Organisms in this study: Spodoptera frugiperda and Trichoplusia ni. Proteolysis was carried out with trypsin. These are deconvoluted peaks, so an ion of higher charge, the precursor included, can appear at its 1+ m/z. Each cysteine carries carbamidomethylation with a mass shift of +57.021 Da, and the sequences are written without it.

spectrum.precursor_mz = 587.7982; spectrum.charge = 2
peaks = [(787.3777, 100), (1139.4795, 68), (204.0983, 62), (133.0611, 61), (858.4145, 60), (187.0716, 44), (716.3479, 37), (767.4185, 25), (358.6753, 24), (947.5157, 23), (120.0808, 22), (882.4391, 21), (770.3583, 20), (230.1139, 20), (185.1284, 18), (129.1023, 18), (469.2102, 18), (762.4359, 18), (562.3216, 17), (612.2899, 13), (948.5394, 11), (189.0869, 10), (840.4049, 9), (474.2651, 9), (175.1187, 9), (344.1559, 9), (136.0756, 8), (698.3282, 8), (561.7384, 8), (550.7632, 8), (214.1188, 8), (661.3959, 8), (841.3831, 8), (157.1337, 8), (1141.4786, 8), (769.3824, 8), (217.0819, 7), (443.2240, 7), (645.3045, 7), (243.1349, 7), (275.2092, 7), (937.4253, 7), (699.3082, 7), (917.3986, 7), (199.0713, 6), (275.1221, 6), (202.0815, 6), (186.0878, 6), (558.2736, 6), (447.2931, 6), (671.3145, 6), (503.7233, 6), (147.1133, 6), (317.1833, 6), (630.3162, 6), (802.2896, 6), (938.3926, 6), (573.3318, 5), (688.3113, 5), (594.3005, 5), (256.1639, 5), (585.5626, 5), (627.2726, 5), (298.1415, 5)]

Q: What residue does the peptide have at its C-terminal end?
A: The residue is asparagine (N).

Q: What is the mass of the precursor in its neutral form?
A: It is 1173.582 Da, since (m/z − 1.00728) × 2 gives that value.

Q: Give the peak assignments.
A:
  133.06 y1
  204.10 y2
  317.18 y3
  230.11 b2
  344.16 b3
  443.22 b4
  645.30 b6
  716.35 b7
  787.38 b8
  858.41 b9
  186.09 y2-H2O
  187.07 y2-NH3
  698.33 b7-H2O
  699.31 b7-NH3
  770.36 b8-NH3
  840.40 b9-H2O
  841.38 b9-NH3
  157.13 int. AI-CO
  185.13 int. AI
  214.12 int. NV
  256.16 int. AAI

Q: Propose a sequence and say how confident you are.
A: TQNVMAAAAIAN
Probability correct: 0.99

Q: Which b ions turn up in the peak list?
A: b2, b3, b4, b6, b7, b8 and b9.

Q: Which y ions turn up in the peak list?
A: y1, y2 and y3.

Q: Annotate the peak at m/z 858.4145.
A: The peak at m/z 858.4145 is assigned to b9, which represents the first 9 residues (TQNVMAAAA), charge 1+.